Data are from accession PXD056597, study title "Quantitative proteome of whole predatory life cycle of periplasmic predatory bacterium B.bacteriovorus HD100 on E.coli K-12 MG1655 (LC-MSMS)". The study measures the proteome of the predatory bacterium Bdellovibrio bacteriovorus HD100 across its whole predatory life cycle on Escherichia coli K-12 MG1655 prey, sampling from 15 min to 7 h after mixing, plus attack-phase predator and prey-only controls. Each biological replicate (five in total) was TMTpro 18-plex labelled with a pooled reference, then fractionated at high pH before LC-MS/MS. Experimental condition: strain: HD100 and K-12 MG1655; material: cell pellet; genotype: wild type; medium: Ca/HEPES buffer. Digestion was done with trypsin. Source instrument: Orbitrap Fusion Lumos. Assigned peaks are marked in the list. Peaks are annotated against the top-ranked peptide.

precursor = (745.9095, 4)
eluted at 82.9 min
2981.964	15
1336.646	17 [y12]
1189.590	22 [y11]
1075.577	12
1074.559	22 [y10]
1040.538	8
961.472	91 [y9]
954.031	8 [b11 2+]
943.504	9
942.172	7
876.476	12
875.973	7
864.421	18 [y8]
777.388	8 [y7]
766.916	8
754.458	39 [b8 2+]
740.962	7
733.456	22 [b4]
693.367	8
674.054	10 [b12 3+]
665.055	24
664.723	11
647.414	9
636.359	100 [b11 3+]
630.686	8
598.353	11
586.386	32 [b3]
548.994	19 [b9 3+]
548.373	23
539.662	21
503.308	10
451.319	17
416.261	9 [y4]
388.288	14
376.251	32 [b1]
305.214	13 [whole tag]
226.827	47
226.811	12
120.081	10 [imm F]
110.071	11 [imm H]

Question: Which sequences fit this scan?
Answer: (+304.21)-APIFLDNK(+304.21)HFDIPSTMEAAVR, firm, 99%

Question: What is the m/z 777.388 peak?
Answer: That peak, m/z 777.388, is y7: the last 7 residues (TMEAAVR), charge 1+.

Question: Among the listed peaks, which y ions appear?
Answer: y4, y7, y8, y9, y10, y11 and y12.

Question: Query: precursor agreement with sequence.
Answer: The calculated m/z equals 745.9107; accordingly, the error equals -1.6 ppm.

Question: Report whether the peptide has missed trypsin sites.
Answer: It contains 1, located after K8.